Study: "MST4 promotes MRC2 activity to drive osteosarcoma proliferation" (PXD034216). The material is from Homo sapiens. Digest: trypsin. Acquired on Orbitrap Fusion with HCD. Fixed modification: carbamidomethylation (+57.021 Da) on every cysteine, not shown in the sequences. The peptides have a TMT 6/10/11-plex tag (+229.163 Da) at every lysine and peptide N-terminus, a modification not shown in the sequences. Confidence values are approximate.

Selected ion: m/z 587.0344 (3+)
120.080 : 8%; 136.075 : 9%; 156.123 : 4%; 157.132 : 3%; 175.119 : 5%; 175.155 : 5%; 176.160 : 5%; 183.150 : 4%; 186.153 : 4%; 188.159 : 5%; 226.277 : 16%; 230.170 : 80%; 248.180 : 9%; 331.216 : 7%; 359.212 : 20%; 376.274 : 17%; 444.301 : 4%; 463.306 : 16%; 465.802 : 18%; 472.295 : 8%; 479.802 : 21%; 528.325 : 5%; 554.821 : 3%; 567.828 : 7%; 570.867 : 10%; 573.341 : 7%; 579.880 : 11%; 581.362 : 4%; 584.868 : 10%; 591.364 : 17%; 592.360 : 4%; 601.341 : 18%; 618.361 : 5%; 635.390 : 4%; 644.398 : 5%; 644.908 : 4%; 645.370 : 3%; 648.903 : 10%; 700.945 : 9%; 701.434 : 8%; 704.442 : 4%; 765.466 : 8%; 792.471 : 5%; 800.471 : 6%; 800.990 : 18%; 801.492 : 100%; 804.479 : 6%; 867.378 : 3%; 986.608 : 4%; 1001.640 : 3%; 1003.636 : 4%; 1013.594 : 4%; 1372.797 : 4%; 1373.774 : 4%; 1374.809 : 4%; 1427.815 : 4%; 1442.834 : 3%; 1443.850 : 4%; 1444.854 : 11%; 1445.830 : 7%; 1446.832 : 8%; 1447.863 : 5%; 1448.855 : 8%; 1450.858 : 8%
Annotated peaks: 376.27 (y1 +K) | 463.31 (y2 +S) | 591.36 (y3 +Q) | 704.44 (y4 +I) | 801.49 (y5 +P) | 579.88 (y6^2 +K) | 644.40 (y7^2 +E) | 700.95 (y8^2 +L) | 359.21 (b1 +E) | 472.30 (b2 +L) | 601.34 (b3 +E) | 479.80 (b4^2 +K) | 528.33 (b5^2 +P) | 584.87 (b6^2 +I) | 648.90 (b7^2 +Q) | 635.39 (y7-H2O^2) | 331.22 (a1) | 444.30 (a2) | 573.34 (a3) | 581.36 (parent-NH3^3) | 230.17 (whole tag)
Proposed sequence: ELEKPIQSK
How sure: 0.99
Mods: only the fixed ones
Monoisotopic mass: 1758.0860 Da
Mass error: -2.6 ppm
Cleavages seen: 8 of 8
Protein match: Brefeldin A-inhibited guanine nucleotide-exchange protein 2 (ARFGEF2, Q9Y6D5)
Position in protein: 207-215
Taxon: Homo sapiens
Residues whose order the peaks leave open: none